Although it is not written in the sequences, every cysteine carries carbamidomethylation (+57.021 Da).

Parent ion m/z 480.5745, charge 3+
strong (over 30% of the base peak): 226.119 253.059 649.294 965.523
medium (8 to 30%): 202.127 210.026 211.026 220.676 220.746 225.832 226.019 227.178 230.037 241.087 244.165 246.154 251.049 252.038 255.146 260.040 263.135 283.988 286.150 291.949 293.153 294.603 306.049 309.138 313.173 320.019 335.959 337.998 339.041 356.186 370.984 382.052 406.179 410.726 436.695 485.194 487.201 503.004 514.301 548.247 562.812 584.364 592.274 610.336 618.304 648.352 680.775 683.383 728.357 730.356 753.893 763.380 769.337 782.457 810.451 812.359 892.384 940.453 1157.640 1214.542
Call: ILSADKYTGNSDR
Reliability: fairly high, 90%
Could also be: nothing close
Modified residues: none | Chemical formula: C60H98N18O23 | Precursor error: -2.5 ppm | Explained intensity: 9% | From protein: Ubiquitin fusion degradation protein 4 (UFD4, P33202) | Organism: Saccharomyces cerevisiae | Observed mass: 1438.702 Da | Stretches of unproven order: S3-D5, G9-R13
Identified fragments: 227.18: b2, 548.25: y5, 649.29: y6, 812.36: y7, 940.45: y8

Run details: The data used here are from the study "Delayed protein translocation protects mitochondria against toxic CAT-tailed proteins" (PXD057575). Species sampled: Saccharomyces cerevisiae. Sample conditions: material: cells; treatment: GFP-Trap pull-down of NS-mtGFP; medium: SLac-Ura with 0.5% galactose; time: 20 h growth; extract: on-bead tryptic digest. Enzymatic digestion was performed using trypsin. Acquisition instrument: impact II. Fragments with a clear isotope pattern were recalculated as singly charged ions.